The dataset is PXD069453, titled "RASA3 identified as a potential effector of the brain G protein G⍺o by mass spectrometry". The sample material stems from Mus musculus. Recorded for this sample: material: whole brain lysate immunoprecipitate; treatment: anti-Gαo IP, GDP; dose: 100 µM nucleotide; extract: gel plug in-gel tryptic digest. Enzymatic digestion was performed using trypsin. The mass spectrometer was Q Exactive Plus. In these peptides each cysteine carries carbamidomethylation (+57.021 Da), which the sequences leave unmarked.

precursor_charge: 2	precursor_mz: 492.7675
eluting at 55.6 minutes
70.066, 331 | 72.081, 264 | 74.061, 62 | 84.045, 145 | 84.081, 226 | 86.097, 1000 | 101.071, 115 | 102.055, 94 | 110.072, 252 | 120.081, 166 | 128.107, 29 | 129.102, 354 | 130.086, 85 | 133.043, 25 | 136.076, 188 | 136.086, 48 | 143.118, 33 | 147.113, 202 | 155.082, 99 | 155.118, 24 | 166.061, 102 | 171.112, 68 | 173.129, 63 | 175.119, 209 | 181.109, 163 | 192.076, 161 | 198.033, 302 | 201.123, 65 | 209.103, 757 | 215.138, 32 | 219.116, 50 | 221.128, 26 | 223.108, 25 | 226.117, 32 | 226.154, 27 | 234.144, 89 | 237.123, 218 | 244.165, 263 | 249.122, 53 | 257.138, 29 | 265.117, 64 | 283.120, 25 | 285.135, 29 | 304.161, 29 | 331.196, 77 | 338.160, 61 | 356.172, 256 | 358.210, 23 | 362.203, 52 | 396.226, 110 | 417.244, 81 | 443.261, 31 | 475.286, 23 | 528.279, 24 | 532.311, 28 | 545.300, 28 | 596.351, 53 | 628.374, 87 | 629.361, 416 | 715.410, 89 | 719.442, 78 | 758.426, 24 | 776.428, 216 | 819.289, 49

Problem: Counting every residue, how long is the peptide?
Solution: It has 9 residues.

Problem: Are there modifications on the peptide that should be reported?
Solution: No.

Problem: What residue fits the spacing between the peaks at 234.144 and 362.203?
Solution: Subtraction gives 128.059, which matches the residue mass of glutamine (Q) (128.059).

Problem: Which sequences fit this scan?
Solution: AHFPGLQSK
Chance of being right: 0.99

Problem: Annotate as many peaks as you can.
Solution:
y1 +K 147.113
y2 +S 234.144
y3 +Q 362.203
y4 +L 475.286
y5 +G 532.311
y6 +P 629.361
y7 +F 776.428
b2 +AH 209.103
b3 +F 356.172
y1-H2O 129.102
y1-NH3 130.086
y7-H2O 758.426
b3-H2O 338.160
a2 181.109
internal GL-CO 143.118
internal PG 155.082
internal GL 171.112
internal HF-CO 257.138
internal HF 285.135
internal PGLQ 396.226
Imm-P 70.066
Imm-Q-NH3 84.045
Imm-K-NH3 84.081
Imm-L/I 86.097
Imm-Q 101.071
Imm-H 110.072
Imm-F 120.081

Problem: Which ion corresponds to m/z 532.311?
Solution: The signal at m/z 532.311 corresponds to y5, namely the last 5 residues (GLQSK), charge 1+.

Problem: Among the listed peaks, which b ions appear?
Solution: b2 and b3.

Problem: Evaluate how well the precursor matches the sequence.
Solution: The error is +1.6 ppm, given a calculated m/z of 492.7667.